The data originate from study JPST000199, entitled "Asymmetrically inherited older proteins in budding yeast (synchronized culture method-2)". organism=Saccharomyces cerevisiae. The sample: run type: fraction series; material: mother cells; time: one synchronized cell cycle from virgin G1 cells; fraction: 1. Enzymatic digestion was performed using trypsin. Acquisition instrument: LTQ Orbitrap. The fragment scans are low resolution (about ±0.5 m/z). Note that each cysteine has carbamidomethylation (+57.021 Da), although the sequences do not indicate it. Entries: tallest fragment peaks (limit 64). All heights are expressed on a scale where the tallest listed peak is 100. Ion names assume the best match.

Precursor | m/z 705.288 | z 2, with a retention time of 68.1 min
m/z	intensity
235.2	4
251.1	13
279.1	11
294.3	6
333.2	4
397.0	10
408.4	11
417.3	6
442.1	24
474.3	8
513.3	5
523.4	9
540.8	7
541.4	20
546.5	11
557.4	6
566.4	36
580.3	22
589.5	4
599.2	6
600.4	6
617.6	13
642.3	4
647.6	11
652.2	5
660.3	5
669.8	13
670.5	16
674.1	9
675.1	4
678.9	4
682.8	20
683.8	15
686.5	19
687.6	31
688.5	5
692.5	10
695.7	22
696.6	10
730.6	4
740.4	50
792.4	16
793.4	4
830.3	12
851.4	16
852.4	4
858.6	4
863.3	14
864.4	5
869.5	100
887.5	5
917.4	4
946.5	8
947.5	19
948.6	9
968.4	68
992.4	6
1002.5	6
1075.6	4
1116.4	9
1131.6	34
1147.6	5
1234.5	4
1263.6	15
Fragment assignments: y2+ = 294.3, y3+ = 408.4, y5+ = 580.3, y6+ = 740.4, y7+ = 869.5, y8+ = 968.4, y9+ = 1131.6, y9++ = 566.4, b2+ = 279.1, b3+ = 442.1, b4+ = 541.4, b5+ = 670.5, b6+ = 830.3, b7+ = 887.5, b8+ = 1002.5, b9+ = 1116.4, b10+ = 1263.6, y7-H2O+ = 851.4, b5-H2O+ = 652.2, a2+ = 251.1, a4+ = 513.3, a5+ = 642.3, y4+ or b4-H2O+ = 523.4
Suggested sequence: DYYVECGDNFK, 99%
Modifications: only the fixed ones; Formula: C62H84N14O22S; Intensity explained: 57%; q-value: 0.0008; Protein: Uncharacterized protein YPL245W (YPL245W, Q12179); Measured neutral mass: 1408.561 Da; Residues whose order the peaks leave open: D1-Y2